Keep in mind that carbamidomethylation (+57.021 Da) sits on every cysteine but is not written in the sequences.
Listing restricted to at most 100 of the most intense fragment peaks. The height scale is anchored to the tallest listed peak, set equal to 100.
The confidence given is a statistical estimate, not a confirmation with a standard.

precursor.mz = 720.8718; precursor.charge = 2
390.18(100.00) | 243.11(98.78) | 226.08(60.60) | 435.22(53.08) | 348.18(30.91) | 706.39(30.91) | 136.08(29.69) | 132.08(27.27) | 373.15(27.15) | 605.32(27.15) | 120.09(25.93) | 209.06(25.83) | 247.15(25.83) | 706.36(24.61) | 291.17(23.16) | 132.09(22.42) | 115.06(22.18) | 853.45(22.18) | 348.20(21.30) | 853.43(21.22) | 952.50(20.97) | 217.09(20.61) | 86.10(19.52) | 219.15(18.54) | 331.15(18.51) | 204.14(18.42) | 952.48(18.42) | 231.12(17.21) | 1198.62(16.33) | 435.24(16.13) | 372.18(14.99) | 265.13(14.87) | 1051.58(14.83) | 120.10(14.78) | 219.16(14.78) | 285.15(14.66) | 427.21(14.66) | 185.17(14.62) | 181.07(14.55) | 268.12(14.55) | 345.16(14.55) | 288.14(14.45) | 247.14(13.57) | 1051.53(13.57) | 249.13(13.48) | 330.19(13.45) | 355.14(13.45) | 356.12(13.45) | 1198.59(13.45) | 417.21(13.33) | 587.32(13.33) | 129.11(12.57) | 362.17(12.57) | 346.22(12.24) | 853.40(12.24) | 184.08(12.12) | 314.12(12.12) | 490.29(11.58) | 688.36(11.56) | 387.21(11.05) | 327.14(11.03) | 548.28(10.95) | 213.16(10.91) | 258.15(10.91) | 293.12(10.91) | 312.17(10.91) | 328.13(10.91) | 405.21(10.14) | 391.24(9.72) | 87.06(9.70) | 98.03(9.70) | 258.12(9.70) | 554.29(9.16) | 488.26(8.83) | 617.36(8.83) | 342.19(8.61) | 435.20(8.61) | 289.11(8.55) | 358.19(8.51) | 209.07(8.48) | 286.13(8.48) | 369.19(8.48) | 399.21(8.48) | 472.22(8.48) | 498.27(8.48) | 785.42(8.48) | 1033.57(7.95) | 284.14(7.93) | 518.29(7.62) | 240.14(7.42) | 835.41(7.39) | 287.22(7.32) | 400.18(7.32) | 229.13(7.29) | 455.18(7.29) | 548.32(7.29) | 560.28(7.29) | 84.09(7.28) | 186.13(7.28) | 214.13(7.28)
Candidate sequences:
- NQFVVFTGLSGSGK (prob. 0.99)
Mods: none
Formula: C65H101N17O20
Intensity explained: 43%
Bonds covered: 10 of 13
Protein match: UvrABC system protein A (uvrA, P56474)
Measured neutral mass: 1439.729 Da
Peaks accounted for:
y3 291.17
y4 348.18
y5 435.22
y6 548.32
y7 605.32
y8 706.39
y9 853.45
y10 952.50
y11 1051.58
y12 1198.62
b2 243.11
b3 390.18
y1-H2O 129.11
y4-H2O 330.19
y4-NH3 331.15
y5-H2O 417.21
y7-H2O 587.32
y8-H2O 688.36
y9-H2O 835.41
y11-H2O 1033.57
b2-NH3 226.08
b3-H2O 372.18
b3-NH3 373.15
b4-NH3 472.22
a3 362.17
int GLS 258.15
int SGSG 289.11
int FVV 346.22
int VFTG 405.21

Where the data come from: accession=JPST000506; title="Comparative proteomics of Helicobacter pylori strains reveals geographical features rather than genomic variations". Experimental condition: organism: Helicobacter pylori. The protein sample was treated with trypsin for digestion.